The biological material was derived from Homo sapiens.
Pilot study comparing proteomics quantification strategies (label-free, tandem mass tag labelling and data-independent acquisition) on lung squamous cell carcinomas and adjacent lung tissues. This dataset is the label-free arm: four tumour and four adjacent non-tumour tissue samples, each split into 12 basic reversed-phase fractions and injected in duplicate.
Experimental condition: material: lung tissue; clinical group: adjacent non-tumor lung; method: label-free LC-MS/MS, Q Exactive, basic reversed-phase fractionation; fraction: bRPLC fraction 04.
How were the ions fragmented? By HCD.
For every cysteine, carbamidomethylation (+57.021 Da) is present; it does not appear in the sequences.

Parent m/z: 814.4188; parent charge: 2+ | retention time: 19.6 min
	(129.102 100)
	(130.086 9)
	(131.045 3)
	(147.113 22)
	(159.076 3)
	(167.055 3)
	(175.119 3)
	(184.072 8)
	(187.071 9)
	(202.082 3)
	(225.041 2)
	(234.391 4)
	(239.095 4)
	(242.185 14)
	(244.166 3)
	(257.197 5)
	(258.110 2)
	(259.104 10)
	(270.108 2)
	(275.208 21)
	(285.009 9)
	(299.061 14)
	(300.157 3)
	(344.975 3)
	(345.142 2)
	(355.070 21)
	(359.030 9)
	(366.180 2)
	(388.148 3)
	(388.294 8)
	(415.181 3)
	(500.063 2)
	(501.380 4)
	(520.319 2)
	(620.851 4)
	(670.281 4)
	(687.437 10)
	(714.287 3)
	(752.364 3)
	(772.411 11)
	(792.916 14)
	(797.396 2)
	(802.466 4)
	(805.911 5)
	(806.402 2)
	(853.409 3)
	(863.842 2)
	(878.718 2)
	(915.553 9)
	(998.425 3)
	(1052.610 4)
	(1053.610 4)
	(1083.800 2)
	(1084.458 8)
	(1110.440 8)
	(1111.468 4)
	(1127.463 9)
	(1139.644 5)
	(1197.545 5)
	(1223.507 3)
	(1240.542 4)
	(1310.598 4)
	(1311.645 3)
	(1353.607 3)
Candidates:
1. (+43.01)-SAGETSHLDGEILKK (prob. 99%)
Formula: C68H114N20O26
Precursor mass error: +1.1 ppm
Bonds covered: 14 of 14
From protein: Collagen alpha-6(VI) chain (COL6A6, A6NMZ7)
Protein's organism: Homo sapiens
What each peak is: 147.11 is y1, 275.21 is y2, 388.29 is y3, 501.38 is y4, 687.44 is y6, 802.47 is y7, 915.55 is y8, 1052.61 is y9, 1139.64 is y10, 620.85 is y11++, 131.05 is b1, 202.08 is b2, 259.10 is b3, 388.15 is b4, 998.43 is b10, 1127.46 is b11, 1240.54 is b12, 129.10 is y1-H2O, 130.09 is y1-NH3, 257.20 is y2-H2O, 184.07 is b2-H2O, 805.91 is p-NH3++, 258.11 is AGE internal, 300.16 is GEI internal, 366.18 is HLD internal, 415.18 is LDGE internal, 1053.61 is y9 iso1